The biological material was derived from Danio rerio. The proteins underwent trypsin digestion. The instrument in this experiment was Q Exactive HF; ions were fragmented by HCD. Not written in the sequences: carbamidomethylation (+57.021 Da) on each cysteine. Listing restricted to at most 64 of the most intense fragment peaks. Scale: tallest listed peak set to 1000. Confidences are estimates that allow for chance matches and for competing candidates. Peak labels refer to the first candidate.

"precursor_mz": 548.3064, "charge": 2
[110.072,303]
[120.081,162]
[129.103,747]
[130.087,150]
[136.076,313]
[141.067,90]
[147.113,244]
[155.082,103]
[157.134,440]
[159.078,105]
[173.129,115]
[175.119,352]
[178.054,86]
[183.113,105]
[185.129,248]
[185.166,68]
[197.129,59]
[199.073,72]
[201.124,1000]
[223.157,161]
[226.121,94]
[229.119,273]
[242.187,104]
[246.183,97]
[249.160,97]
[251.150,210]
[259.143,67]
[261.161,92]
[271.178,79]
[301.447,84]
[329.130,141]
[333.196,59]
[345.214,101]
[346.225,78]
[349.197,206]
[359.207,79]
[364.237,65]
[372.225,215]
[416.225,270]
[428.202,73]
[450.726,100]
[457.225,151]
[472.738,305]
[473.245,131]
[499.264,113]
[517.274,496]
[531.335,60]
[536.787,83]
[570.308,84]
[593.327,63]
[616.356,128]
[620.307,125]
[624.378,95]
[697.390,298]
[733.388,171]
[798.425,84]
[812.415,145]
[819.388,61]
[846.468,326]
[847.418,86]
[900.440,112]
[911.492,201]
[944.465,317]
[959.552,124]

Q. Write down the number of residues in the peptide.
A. The peptide has 10 residues.

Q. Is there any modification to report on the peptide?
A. No, there is none to report.

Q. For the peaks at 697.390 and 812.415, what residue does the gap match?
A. The step is 115.025; aspartate (D) has residue mass 115.027 and matches it.

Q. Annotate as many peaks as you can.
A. 147.113 = y1, 372.225 = y3, 697.390 = y6, 349.197 = y6^2, 812.415 = y7, 911.492 = y8, 185.129 = b2, 129.103 = y1-H2O, 130.087 = y1-NH3, 157.134 = a2

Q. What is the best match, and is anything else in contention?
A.
1) AIVDPVEPQK, confident, 99%

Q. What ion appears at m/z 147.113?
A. m/z 147.113 = y1; the last residue (K), charge 1+.

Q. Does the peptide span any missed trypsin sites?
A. No.

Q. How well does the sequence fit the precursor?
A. Using the theoretical m/z of 548.3059, one obtains an error of +1.0 ppm.